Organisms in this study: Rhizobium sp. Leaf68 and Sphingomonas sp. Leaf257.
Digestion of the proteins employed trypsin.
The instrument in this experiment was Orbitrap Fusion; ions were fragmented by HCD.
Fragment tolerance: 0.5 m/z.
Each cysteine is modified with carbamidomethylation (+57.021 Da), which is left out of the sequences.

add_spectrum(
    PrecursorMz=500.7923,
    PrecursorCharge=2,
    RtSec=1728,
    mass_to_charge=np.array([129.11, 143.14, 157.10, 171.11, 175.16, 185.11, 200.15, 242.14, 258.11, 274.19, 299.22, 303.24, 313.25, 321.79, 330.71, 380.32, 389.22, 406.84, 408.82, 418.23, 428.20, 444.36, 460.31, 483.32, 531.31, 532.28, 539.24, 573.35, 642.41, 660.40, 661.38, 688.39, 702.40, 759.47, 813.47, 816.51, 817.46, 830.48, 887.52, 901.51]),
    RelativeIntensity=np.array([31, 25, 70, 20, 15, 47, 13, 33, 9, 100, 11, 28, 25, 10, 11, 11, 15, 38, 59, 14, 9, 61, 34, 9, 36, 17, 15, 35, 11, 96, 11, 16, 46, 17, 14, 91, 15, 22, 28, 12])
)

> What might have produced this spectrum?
{"LAGVELDRK": "99%"}

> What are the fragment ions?
y1-H2O 129.11
a2 157.10
b2 185.11
b3 242.14
y2 303.24
a4 313.25
y5^2+ 330.71
y6^2+ 380.32
y7^2+ 408.82
y3 418.23
y8^2+ 444.36
y4 531.31
y4 M+1 532.28
y5-H2O 642.41
y5 660.40
y5 M+1 661.38
y6 759.47
y7 816.51
y7 M+1 817.46
y8 887.52

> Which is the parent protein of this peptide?
Large ribosomal subunit protein bL20 (rplT, A0A147JBG1, Sphingomonas sanguinis), residues 85 to 93.

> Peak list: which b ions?
b2 and b3.